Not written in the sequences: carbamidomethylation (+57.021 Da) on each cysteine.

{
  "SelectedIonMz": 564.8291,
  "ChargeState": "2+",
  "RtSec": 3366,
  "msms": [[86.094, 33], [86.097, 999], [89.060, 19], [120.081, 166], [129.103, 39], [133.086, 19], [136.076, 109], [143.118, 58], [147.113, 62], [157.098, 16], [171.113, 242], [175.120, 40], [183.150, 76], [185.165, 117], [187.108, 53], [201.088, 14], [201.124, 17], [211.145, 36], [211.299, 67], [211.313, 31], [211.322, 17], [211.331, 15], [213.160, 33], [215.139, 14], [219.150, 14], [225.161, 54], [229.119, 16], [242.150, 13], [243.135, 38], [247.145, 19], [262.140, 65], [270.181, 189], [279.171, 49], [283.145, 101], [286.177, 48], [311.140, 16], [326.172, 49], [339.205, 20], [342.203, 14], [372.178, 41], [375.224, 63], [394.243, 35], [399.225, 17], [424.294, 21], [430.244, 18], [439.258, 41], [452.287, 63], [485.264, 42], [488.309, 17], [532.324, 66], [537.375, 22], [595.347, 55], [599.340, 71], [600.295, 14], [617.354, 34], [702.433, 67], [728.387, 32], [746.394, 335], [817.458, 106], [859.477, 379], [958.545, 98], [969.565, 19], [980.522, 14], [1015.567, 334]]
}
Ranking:
- IGVIET(fo)LLDK, probability 90%
Molecular formula: C51H89N11O17; Precursor error: -0.1 ppm; Intensity explained: 68%; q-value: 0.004; Protein: Phosphoglycerate kinase (pgk, P74421)
Peak identities: 86.097 is Imm-L/I, 859.477 is y7, 746.394 is y6, 1015.567 is y9, 171.113 is b2, 270.181 is b3, 185.165 is VI-CO internal, 958.545 is y8, 599.340 is y5-H2O, 262.140 is y2, 375.224 is y3, 147.113 is y1, 143.118 is a2, 485.264 is IET(fo)L internal, 372.178 is IET(fo) internal, 129.103 is y1-H2O, 243.135 is IE internal, 617.354 is y5, 213.160 is VI internal, 728.387 is y6-H2O, 430.244 is y7^2, 201.124 is LD-CO internal, 399.225 is GVIE internal, 488.309 is y4, 157.098 is GV internal, 229.119 is LD internal, 342.203 is VIE internal, 215.139 is IE-CO internal

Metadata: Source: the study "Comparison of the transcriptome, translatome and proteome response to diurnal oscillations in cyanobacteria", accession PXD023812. Organism of origin: Synechocystis sp. PCC 6803 substr. GT-I. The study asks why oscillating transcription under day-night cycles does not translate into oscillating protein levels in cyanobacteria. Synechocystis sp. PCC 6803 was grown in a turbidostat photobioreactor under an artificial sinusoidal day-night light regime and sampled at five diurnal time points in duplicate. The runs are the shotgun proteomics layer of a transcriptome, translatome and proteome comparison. The sample: strain: PCC 6803 substrain GT-I; material: cells; medium: BG-11; setting: turbidostat photobioreactor, artificial day-night light regime, 7% CO2. enzyme=trypsin. MS/MS on Q Exactive HF, fragmentation by HCD.